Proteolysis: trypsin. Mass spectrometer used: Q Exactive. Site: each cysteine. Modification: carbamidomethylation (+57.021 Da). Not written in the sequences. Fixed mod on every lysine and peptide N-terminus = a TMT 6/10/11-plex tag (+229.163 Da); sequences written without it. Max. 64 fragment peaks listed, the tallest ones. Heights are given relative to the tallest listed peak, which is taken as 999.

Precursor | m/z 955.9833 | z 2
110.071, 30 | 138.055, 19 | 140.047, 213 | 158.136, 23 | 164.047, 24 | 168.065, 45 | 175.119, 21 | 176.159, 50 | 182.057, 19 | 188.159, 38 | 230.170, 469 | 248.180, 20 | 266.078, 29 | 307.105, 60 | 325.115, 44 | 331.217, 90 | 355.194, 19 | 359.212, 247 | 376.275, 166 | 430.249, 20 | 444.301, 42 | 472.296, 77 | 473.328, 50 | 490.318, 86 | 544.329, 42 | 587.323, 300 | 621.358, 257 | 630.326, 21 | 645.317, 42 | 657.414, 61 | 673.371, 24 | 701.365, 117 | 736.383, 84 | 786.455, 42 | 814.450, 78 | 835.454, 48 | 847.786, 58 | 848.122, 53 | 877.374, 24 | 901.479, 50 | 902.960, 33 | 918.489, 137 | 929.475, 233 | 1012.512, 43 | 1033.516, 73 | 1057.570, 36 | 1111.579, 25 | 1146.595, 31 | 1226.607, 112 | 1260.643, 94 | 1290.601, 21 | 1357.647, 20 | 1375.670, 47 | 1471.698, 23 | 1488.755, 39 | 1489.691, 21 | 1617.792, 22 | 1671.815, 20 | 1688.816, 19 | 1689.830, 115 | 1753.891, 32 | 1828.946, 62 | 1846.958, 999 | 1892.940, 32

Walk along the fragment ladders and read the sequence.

At charge 2+, a precursor m/z of 955.9833 gives a neutral mass of 1909.952 Da.

Series: y; read from: C-terminus; start: water plus a proton (19.018):
y1 376.275: +357.257 = K(+229.16)
y2 490.318: +114.043 = N
y3 621.358: +131.040 = M
y4 736.383: +115.025 = D
y5 835.454: +99.071 = V
Final y -> MH+: 1075.51 = residues left unassigned

b series, reading in from the N-terminus, initial value a proton (1.007):
b1 359.212: +358.205 = E with the terminal +229.16
b2 472.296: +113.084 = L/I
b3 587.323: +115.027 = D
b4 701.365: +114.042 = N
b5 814.450: +113.085 = L/I
b6 929.475: +115.025 = D
b ion 1290.601: +361.126 = residues left unassigned
Mass difference, last b ion to MH+ minus H2O: 602.35 = residues left unassigned

Joining the ladders at b 929.475 and y 835.454: 147.04 = M(+15.99)

The spectrum is assigned to EIDNLDM[Oxidation]VDMNK, calculated mass 1909.953 Da. Telling L from I takes more than these masses.

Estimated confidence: 0.99
Peaks accounted for:
230.170  cleaved tag
331.217  a1
359.212  b1
376.275  y1
444.301  a2
472.296  b2
490.318  y2
587.323  b3
621.358  y3
673.371  a4
701.365  b4
736.383  y4
786.455  a5
814.450  b5
835.454  y5
901.479  a6
918.489  y6-64
929.475  b6
1012.512  b7-64
1033.516  y7-64
1111.579  b8-64
1146.595  y8-64
1226.607  b9-64
1260.643  y9-64
1290.601  b9
1357.647  b10-64
1375.670  y10-64
1471.698  b11-64
1488.755  y11-64